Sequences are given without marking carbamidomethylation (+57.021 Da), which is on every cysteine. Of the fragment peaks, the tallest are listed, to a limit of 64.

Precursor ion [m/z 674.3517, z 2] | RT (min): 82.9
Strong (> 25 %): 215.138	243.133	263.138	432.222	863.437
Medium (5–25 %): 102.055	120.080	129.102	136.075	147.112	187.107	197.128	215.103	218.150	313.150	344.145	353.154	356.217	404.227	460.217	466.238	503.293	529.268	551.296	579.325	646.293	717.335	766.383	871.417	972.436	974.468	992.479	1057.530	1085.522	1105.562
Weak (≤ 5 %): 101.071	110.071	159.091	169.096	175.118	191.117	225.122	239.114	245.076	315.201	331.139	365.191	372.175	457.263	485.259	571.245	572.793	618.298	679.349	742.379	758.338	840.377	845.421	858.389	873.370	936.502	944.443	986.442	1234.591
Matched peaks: 243.13 b2 | 863.44 y7 | 215.14 a2 | 432.22 y7^2 | 1105.56 y9 | 356.22 b3 | 992.48 y8 | 120.08 imm. F | 404.23 y3 | 102.06 imm. E | 551.30 y4 | 147.11 y1 | 460.22 internal-PSQF | 974.47 y8-H2O | 646.29 internal-PSQFW | 129.10 y1-H2O | 766.38 y6 | 717.34 internal-PSQFWA | 313.15 internal-PSQ | 218.15 y2 | 372.18 internal-ELE | 159.09 imm. W | 485.26 b4 | 225.12 b2-H2O | 101.07 imm. Q | 845.42 y7-H2O | 457.26 a4 | 679.35 y5
Assignment: LELEPSQFWAK
Chance of being right: 99%
Chemical formula: C64H94N14O18 | Backbone bonds with an ion: 9 of 10 | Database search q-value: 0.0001 | Protein: Dynamin-type G domain-containing protein (AXG93_1633s1050, A0A176VUA7) | Species: Marchantia polymorpha | Measured neutral mass: 1346.689 Da | Residues whose order the peaks leave open: L1-E2

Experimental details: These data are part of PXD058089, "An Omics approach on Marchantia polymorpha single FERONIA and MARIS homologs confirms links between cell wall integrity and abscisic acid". Derived from Marchantia polymorpha. Sample details: run type: fraction series; material: thallus with rhizoids; pooled conditions: Tak-1, Tak-2, Mpfer-1, Mpmri-1; extract: strong cation exchange fractionation; fraction: SCX fraction 7. Proteins were cut into peptides with trypsin. Fragmentation by HCD; spectra measured on Q Exactive Plus.